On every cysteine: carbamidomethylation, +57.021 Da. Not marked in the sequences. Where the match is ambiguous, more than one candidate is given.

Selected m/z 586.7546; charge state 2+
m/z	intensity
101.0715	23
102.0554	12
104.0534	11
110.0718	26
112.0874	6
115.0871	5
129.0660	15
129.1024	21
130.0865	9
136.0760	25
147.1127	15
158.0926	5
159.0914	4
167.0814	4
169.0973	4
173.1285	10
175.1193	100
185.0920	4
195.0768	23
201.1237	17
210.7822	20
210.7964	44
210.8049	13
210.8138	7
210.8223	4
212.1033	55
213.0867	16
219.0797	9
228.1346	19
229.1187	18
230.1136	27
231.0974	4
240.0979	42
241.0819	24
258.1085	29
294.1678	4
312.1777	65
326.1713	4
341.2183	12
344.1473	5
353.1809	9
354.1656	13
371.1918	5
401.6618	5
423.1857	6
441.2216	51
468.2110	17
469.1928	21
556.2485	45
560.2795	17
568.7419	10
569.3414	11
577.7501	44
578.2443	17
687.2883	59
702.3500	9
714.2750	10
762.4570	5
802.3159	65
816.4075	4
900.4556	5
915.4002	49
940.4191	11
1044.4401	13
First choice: QELDMDEHR (firm)
Modified residues: none | Monoisotopic mass: 1171.4928 Da | Error: +1.6 ppm | Bond coverage: 8 of 8 | Measured neutral mass: 1171.495 Da
Fragment assignments:
101.0715	23	a1
102.0554	12	imm(E)
104.0534	11	imm(M)
110.0718	26	imm(H)
112.0874	6	imm(R-NH3)
115.0871	5	n/a
129.0660	15	n/a
129.1024	21	n/a
130.0865	9	n/a
136.0760	25	n/a
147.1127	15	n/a
158.0926	5	y1-NH3
159.0914	4	n/a
167.0814	4	n/a
169.0973	4	n/a
173.1285	10	n/a
175.1193	100	y1
185.0920	4	n/a
195.0768	23	n/a
201.1237	17	int. LD-CO
210.7822	20	n/a
210.7964	44	n/a
210.8049	13	n/a
210.8138	7	n/a
210.8223	4	n/a
212.1033	55	n/a
213.0867	16	n/a
219.0797	9	n/a
228.1346	19	n/a
229.1187	18	int. LD
230.1136	27	a2
231.0974	4	n/a
240.0979	42	b2-H2O
241.0819	24	b2-NH3
258.1085	29	b2
294.1678	4	y2-H2O
312.1777	65	y2
326.1713	4	n/a
341.2183	12	n/a
344.1473	5	y5²⁺
353.1809	9	b3-H2O
354.1656	13	b3-NH3
371.1918	5	b3
401.6618	5	y6²⁺
423.1857	6	n/a
441.2216	51	y3
468.2110	17	b4-H2O
469.1928	21	b4-NH3
556.2485	45	y4
560.2795	17	n/a
568.7419	10	n/a
569.3414	11	n/a
577.7501	44	precursor-H2O²⁺
578.2443	17	precursor-NH3²⁺
687.2883	59	y5
702.3500	9	n/a
714.2750	10	b6-H2O
762.4570	5	n/a
802.3159	65	y6
816.4075	4	n/a
900.4556	5	n/a
915.4002	49	y7
940.4191	11	n/a
1044.4401	13	y8

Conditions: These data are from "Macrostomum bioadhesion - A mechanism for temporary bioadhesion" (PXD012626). Species of origin: Macrostomum lignano. Experimental condition: strain: DV1; material: tail tissue; extract: deglycosylated. Peptides were generated by digestion with trypsin. Fragmentation by HCD; spectra measured on Q Exactive.